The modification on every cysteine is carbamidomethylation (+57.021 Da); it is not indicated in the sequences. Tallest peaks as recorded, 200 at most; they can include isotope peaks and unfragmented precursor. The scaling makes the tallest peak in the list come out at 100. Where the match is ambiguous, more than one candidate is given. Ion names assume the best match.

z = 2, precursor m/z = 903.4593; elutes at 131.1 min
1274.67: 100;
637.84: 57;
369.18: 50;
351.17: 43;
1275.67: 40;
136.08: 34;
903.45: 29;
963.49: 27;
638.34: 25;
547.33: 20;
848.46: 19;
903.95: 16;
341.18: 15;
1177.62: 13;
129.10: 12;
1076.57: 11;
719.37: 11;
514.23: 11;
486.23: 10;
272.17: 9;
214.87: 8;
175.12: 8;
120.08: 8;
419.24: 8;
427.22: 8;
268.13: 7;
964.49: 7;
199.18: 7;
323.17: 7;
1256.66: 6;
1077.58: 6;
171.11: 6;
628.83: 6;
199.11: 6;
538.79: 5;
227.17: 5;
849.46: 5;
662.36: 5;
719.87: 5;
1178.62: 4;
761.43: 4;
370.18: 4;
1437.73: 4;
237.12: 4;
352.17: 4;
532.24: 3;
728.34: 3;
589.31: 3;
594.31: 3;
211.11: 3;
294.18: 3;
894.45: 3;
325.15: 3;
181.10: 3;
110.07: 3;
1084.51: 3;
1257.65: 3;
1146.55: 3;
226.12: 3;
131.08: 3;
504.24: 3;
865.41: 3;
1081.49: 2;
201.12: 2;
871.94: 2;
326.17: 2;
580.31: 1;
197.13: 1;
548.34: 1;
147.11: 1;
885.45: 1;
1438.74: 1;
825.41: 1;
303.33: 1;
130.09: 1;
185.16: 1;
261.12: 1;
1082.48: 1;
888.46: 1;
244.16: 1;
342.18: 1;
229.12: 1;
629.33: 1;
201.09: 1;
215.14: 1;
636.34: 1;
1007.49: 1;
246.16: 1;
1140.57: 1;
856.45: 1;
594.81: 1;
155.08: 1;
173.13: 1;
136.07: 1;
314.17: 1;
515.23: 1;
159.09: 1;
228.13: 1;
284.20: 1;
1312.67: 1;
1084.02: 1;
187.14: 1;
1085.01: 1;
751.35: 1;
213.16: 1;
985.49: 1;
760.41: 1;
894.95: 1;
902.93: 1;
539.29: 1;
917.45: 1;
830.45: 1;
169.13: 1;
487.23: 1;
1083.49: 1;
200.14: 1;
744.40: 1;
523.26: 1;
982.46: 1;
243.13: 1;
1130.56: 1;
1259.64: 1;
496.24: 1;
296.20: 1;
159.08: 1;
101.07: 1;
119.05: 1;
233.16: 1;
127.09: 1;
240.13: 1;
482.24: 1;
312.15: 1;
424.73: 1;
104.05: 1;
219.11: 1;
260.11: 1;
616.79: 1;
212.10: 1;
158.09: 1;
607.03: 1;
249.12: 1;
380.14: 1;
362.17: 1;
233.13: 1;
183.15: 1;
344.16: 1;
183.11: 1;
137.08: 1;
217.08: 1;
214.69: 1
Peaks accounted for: 175.12 y1 +R, 272.17 y2 +P, 419.24 y3 +F, 547.33 y4 +K, 662.36 y5 +D, 761.43 y6 +V, 848.46 y7 +S, 963.49 y8 +D, 482.24 y8++, 1076.57 y9 +I, 538.79 y9++, 1177.62 y10 +T, 589.31 y10++, 1274.67 y11 +P, 637.84 y11++, 1437.73 y12 +Y, 719.37 y12++, 211.11 b2 +LN(-nh3), 268.13 b3 +G, 369.18 b4 +T, 532.24 b5 +Y, 158.09 y1-NH3, 744.40 y6-NH3, 830.45 y7-H2O, 580.31 y10-H2O++, 1256.66 y11-H2O, 1257.65 y11-NH3, 628.83 y11-H2O++, 351.17 b4-H2O, 514.23 b5-H2O, 825.41 b8-H2O, 183.11 a2, 240.13 a3, 341.18 a4, 504.24 a5, 894.45 parent-H2O++, 903.45 parent++, 131.08 int. GT-CO, 159.08 int. GT, 171.11 int. PT-CO, 181.10 int. PT-H2O, 187.14 int. TI-CO, 197.13 int. TI-H2O, 199.11 int. PT, 201.12 int. ID-CO, 215.14 int. TI, 229.12 int. ID, 261.12 int. YP, 344.16 int. TYP-H2O, 362.17 int. TYP, 427.22 int. PTID, 120.08 imm. F, 136.08 imm. Y, 137.08 imm. Y isotope, 342.18 a4 isotope, 352.17 b4-H2O isotope, 370.18 b4 isotope, 515.23 b5-H2O isotope, 539.29 y9++ isotope, 548.34 y4 isotope, 629.33 y11-H2O++ isotope, 638.34 y11++ isotope, 719.87 y12++ isotope, 849.46 y7 isotope, 894.95 parent-H2O++ isotope, 903.95 parent++ isotope, 964.49 y8 isotope, 1077.58 y9 isotope, 1178.62 y10 isotope, 1275.67 y11 isotope, 1438.74 y12 isotope
Candidate sequences:
1. LN(-nh3)GTYPTIDSVDKFPR (confidence 65%)
Observed mass: 1804.904 Da

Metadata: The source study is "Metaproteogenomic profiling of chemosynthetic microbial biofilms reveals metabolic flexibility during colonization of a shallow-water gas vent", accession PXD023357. Proteins extracted in Laemmli buffer with DTT, sonication, 95 °C, then urea; SDS-PAGE in-gel tryptic digest; label-free nanoLC-MS/MS on C18 with Q Exactive HF, data-dependent top-20 HCD; X!Tandem search against metagenomes. The proteins had been digested by trypsin.